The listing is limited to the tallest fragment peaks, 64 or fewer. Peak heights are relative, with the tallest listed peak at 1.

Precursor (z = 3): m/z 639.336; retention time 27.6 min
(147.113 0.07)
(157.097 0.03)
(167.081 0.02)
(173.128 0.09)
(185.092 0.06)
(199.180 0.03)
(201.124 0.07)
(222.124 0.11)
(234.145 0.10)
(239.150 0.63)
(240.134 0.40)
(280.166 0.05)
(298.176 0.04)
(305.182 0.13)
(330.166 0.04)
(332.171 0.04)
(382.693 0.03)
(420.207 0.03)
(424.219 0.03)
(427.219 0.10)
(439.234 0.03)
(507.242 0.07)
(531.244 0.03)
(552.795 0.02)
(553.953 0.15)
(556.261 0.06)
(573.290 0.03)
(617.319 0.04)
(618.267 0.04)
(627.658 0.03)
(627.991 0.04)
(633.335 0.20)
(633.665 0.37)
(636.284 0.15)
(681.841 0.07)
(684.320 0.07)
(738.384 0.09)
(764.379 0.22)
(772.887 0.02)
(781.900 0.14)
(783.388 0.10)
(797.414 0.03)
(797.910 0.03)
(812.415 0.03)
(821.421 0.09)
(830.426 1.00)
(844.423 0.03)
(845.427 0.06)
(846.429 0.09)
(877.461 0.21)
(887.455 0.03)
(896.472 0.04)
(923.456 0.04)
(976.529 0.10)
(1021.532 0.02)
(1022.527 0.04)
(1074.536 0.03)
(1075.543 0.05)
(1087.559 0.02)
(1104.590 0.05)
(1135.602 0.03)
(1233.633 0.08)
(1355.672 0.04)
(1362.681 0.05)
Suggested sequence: QKPSLEEQVIKESDASK [almost certain]
Modifications: none; Molecular formula: C81H138N22O31; Calculated mass: 1914.9898 Da; Explained intensity: 87%; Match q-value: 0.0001; Protein match: Kinectin (Ktn1, Q61595); Location: 121-137; Residues whose order the peaks leave open: Q1-K2
Peak annotations: y15++ (830.426), b2-H2O (239.150), b2-NH3 (240.134), precursor-NH3+++ (633.665), y7 (764.379), y8 (877.461), precursor-H2O+++ (633.335), y15+++ (553.953), y6 (636.284), y14++ (781.900), y3 (305.182), y2 (234.145), y9 (976.529), internal PSLE (427.219), internal SL-CO (173.128), y13++ (738.384), y15-H2O++ (821.421), y11 (1233.633), internal SL (201.124), y5 (507.242), internal PSLEEQ (684.320), y1 (147.113), y12++ (681.841), internal PS (185.092), internal PSLEE (556.261), internal PSL-H2O (280.166), y12 (1362.681), y10 (1104.590), internal SLE (330.166), b8-NH3 (923.456), y6-H2O (618.267), internal PSL (298.176), y11++ (617.319), y8++ (439.234), y7++ (382.693), b4-NH3 (424.219), b10-NH3 (1135.602), b14-H2O++ isotope (797.910), b7 (812.415), internal PS-CO (157.097), y4 (420.207), b14-H2O++ (797.414), y10-NH3 (1087.559), y14-H2O++ (772.887), y10++ (552.795), internal PS-H2O (167.081), b9-H2O (1021.532)

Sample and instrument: The material is from Mus musculus. Sample conditions: strain: B16F10; material: cells; genotype: stable expression of TurboID-MFN2; extract: streptavidin pull-down of biotinylated proteins. The digestion used trypsin. The measurements used Q Exactive as the mass spectrometer and HCD for fragmentation.